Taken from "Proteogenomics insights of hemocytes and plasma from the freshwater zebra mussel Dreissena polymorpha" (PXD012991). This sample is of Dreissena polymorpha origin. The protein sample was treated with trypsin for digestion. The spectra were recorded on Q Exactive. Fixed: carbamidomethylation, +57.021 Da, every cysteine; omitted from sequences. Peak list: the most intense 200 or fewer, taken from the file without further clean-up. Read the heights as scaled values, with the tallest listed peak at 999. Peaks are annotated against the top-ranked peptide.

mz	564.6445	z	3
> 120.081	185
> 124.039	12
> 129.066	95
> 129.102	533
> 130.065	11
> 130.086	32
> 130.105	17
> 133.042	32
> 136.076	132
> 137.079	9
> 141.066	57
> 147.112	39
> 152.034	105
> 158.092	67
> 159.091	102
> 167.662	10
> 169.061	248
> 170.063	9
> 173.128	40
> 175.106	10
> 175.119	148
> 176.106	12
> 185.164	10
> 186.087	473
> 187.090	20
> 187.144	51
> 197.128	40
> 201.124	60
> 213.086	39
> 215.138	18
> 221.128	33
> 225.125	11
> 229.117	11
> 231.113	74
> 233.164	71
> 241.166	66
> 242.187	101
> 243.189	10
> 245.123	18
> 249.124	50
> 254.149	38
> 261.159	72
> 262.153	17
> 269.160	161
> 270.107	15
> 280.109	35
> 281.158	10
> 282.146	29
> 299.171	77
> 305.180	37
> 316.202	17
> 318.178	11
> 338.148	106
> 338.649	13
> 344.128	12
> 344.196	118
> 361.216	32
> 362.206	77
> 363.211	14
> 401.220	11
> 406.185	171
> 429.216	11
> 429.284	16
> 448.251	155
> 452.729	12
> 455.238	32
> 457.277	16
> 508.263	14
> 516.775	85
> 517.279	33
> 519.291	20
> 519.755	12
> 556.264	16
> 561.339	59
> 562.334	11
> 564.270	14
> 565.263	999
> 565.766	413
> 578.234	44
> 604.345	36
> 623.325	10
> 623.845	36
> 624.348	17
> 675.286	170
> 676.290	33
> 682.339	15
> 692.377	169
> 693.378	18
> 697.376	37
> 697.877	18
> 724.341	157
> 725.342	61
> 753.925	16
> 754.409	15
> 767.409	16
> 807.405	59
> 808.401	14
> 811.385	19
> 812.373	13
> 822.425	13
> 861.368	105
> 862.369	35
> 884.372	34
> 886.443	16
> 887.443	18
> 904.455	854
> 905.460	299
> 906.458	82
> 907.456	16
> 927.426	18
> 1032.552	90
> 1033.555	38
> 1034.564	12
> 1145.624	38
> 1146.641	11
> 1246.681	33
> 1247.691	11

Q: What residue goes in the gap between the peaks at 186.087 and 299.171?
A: The two peaks differ by 113.084; this matches leucine or isoleucine (L/I), residue mass 113.084.

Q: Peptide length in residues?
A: A total of 15 residues.

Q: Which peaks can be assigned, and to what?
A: 120.08 is imm F | 158.09 is a2 | 169.06 is b2-NH3 | 170.06 is b2-NH3 isotope | 173.13 is internal LS-CO | 175.12 is y1 | 186.09 is b2 | 187.09 is b2 isotope | 187.14 is internal TL-CO | 197.13 is internal TL-H2O | 201.12 is internal LS | 213.09 is internal PD | 215.14 is internal TL | 221.13 is internal FT-CO | 231.11 is internal FT-H2O | 233.16 is internal LF-CO | 242.19 is internal LK | 243.19 is internal LK isotope | 245.12 is y2-NH3 | 249.12 is internal FT | 261.16 is internal LF | 262.15 is y2 | 281.16 is b3-H2O | 282.15 is b3-NH3 | 299.17 is b3 | 344.13 is internal PDM | 344.20 is y3-NH3 | 361.22 is y3 | 362.21 is internal LFT | 363.21 is internal LFT isotope | 429.22 is b4-NH3 | 448.25 is y4 | 452.73 is y8++ | 508.26 is y9-NH3++ | 516.78 is y9++ | 517.28 is y9++ isotope | 561.34 is y5 | 623.85 is y11++ | 624.35 is y11++ isotope | 692.38 is y6 | 693.38 is y6 isotope | 697.38 is y12++ | 697.88 is y12++ isotope | 753.93 is y13++ | 807.41 is y7 | 808.40 is y7 isotope | 886.44 is y8-H2O | 887.44 is y8-NH3 | 904.46 is y8 | 905.46 is y8 isotope | 906.46 is y8 2nd isotope | 907.46 is y8 3rd isotope | 1032.55 is y9 | 1033.56 is y9 isotope | 1034.56 is y9 2nd isotope | 1145.62 is y10 | 1246.68 is y11 | 1247.69 is y11 isotope

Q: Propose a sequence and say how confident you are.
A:
1. GQLFTLKPDMLSVSR	99%

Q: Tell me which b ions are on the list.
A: b2 and b3.